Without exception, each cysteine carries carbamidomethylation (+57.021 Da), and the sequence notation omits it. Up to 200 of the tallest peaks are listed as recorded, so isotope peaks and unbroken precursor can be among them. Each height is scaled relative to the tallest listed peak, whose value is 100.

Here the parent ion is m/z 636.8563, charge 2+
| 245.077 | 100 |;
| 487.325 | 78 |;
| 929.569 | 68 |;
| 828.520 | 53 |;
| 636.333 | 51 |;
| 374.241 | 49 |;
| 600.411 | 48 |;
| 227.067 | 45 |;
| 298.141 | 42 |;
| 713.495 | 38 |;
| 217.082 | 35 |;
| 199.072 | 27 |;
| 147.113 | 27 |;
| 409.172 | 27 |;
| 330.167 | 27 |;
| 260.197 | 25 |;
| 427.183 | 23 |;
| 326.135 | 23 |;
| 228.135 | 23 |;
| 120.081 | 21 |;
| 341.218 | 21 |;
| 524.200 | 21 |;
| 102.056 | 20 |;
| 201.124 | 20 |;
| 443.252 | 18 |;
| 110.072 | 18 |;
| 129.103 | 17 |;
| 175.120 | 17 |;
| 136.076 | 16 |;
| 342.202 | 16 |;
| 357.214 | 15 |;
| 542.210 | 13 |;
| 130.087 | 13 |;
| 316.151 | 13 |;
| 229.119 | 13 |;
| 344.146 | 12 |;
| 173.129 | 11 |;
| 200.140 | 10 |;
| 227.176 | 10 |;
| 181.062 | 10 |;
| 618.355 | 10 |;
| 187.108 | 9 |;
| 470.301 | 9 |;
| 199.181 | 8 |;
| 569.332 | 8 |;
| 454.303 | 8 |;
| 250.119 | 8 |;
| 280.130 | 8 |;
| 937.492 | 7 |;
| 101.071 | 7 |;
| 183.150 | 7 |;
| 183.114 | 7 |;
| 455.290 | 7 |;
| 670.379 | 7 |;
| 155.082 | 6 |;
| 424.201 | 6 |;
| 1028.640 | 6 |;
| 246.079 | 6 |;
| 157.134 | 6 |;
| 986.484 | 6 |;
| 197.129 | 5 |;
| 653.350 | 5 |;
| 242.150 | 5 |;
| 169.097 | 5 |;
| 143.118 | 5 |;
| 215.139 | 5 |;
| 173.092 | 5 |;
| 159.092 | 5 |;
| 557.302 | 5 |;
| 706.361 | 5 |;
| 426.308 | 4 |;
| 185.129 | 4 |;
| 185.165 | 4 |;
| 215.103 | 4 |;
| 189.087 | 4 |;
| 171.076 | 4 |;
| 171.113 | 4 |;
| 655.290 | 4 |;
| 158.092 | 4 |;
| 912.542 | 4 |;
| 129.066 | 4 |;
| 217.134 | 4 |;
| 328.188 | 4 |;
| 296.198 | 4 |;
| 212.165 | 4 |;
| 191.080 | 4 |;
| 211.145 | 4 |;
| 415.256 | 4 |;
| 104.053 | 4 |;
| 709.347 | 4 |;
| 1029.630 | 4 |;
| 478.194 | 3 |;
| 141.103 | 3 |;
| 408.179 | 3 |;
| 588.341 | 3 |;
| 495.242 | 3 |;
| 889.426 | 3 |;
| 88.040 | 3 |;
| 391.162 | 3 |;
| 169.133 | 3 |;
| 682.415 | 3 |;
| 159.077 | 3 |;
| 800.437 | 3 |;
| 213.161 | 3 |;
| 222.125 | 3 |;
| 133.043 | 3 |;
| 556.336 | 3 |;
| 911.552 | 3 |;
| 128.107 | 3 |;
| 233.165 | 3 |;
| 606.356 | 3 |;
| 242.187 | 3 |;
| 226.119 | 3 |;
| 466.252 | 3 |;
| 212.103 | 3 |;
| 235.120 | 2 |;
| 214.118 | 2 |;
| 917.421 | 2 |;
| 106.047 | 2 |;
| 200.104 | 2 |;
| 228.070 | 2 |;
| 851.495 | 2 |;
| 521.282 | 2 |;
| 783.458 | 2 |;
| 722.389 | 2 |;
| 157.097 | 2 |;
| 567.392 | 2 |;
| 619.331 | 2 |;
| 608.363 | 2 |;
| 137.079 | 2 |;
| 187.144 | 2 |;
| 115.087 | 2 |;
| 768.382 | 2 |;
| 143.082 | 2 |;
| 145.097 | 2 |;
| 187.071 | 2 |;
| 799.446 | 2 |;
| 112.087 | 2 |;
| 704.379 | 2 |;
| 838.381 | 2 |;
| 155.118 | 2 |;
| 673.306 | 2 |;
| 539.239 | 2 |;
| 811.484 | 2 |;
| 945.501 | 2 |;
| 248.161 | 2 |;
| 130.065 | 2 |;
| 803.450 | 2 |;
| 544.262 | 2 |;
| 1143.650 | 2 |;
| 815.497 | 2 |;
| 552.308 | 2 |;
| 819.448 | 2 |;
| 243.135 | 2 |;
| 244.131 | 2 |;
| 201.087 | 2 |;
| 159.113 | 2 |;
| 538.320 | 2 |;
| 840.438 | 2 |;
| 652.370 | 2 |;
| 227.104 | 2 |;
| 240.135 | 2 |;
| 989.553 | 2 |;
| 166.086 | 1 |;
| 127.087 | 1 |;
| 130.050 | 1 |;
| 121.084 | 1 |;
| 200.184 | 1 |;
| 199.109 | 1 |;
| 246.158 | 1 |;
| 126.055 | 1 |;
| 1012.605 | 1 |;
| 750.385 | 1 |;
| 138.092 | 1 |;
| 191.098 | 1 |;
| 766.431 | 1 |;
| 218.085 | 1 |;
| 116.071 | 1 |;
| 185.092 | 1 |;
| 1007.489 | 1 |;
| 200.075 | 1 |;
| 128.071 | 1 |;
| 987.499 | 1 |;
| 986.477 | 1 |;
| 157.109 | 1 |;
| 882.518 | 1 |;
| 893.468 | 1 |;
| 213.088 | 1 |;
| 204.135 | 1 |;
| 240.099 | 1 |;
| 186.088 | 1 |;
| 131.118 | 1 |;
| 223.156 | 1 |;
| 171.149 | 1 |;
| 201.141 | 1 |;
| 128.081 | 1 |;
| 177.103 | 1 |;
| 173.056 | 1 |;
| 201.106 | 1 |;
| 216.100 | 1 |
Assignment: EDVTDLILNIK (secure)
Calculated mass: 1271.6973 Da
Error: +0.6 ppm
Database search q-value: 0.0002
From protein: DNA-directed RNA polymerase subunit alpha (rpoA, A0ABY3Z5Y0)
Organism: Streptomyces rimosus
Neutral mass: 1271.698 Da
Residues whose order the peaks leave open: E1-D2
Annotation: 147.113 y1, 260.197 y2, 374.241 y3, 487.325 y4, 600.411 y5, 713.495 y6, 828.520 y7, 929.569 y8, 1028.640 y9, 245.077 b2, 344.146 b3, 673.306 b6, 129.103 y1-H2O, 130.087 y1-NH3, 242.187 y2-H2O, 357.214 y3-NH3, 470.301 y4-NH3, 911.552 y8-H2O, 912.542 y8-NH3, 227.067 b2-H2O, 326.135 b3-H2O, 427.183 b4-H2O, 542.210 b5-H2O, 655.290 b6-H2O, 768.382 b7-H2O, 102.056 a1, 217.082 a2, 316.151 a3, 173.129 int(VT-CO), 183.114 int(VT-H2O), 187.108 int(DV-CO), 199.181 int(LI-CO), 200.140 int(LN-CO), 201.124 int(VT), 215.103 int(DV), 227.176 int(LI), 228.135 int(LN), 229.119 int(DL), 330.167 int(TDL), 341.218 int(ILN), 342.202 int(DLI), 443.252 int(TDLI), 454.303 int(LILN), 455.290 int(DLIL), 88.040 Imm-D, 218.085 a2 13C, 228.070 b2-H2O 13C, 246.079 b2 13C

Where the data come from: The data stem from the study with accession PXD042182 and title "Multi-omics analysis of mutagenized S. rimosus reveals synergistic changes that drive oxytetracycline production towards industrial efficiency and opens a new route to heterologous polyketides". Species of origin: Streptomyces rimosus subsp. rimosus. Conditions of this sample: material: cells. Proteolytic enzyme: trypsin. Measurements were performed with Q Exactive HF as the instrument. Fragments with a clear isotope pattern were recalculated as singly charged ions.